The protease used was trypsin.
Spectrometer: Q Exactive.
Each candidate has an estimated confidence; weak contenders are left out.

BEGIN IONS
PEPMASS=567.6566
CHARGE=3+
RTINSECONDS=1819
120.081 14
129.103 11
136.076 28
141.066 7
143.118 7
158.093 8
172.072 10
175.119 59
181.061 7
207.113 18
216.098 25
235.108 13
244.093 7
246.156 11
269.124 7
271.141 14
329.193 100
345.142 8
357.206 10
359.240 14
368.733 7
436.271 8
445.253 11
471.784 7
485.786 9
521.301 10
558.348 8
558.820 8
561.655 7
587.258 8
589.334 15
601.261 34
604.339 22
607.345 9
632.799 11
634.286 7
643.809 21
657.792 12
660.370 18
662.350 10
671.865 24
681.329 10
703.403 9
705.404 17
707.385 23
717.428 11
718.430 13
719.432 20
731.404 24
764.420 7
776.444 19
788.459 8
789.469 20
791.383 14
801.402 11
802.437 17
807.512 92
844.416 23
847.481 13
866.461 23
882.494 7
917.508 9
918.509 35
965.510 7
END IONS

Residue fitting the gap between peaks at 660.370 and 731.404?
Gap: 71.034 | Match: alanine (A) | Residue mass: 71.037

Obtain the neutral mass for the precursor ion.
By the relation M = (m/z − 1.00728) × 3, M is 1699.948 Da.

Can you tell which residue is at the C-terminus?
Arginine, i.e. R.

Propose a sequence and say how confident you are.
LRRPAAAYAAATEALR, firm

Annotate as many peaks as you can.
175.119 (y1), 136.076 (Y immonium), 731.404 (y7), 671.865 (b13++), 707.385 (b14++), 719.432 (b7-NH3), 660.370 (y6), 802.437 (y8), 589.334 (y5), 359.240 (y3), 357.206 (y7-H2O++), 521.301 (b10++), 485.786 (b9++), 607.345 (b12++), 158.093 (y1-NH3), 561.655 (precursor-H2O+++), 368.733 (b7++), 965.510 (y9), 882.494 (b8-NH3)
Probably co-isolated: SQEALSAAISR, 2+, precursor 566.80. Ions: 216.098 (b2), 345.142 (b3), 604.339 (y6), 717.428 (y7), 788.459 (y8), 917.508 (y9)